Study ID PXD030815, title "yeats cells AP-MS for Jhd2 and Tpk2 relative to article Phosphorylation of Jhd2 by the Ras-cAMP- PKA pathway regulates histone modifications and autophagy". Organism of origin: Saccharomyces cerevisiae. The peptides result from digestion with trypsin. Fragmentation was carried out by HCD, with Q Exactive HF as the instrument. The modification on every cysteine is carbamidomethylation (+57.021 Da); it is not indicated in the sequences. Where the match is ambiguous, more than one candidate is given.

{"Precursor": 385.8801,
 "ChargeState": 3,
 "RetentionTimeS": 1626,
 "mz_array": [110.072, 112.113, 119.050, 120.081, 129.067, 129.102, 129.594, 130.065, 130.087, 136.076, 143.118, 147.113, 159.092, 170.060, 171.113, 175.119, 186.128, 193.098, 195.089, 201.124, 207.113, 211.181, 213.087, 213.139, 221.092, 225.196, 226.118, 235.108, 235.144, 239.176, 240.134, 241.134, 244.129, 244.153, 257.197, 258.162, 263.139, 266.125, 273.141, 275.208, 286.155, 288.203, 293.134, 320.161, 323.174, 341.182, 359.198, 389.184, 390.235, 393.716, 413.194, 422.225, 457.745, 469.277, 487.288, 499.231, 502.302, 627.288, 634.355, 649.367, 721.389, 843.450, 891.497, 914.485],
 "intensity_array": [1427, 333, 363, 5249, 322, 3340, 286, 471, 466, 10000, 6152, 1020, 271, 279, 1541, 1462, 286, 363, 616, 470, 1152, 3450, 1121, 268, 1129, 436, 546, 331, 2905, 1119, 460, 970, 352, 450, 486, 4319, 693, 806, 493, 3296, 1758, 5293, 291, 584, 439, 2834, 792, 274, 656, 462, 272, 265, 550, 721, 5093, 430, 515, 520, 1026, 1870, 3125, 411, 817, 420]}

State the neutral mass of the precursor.
1154.618 Da, from (m/z − 1.00728) × 3.

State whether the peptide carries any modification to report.
Negative.

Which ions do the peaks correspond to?
175.119 is y1 +R | 288.203 is y2 +I | 502.302 is y4 +VD | 649.367 is y5 +F | 393.716 is y6^2+ +H | 843.450 is y7 +G | 422.225 is y7^2+ | 914.485 is y8 +A | 457.745 is y8^2+ | 129.067 is b2 +AG | 266.125 is AGH internal | 413.194 is AGHF internal | 499.231 is HFVD internal | 110.072 is Imm-H | 120.081 is Imm-F

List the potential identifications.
{"AGIAGHFVDIR": "99%"}

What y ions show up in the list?
y1, y2, y4, y5, y6, y7 and y8.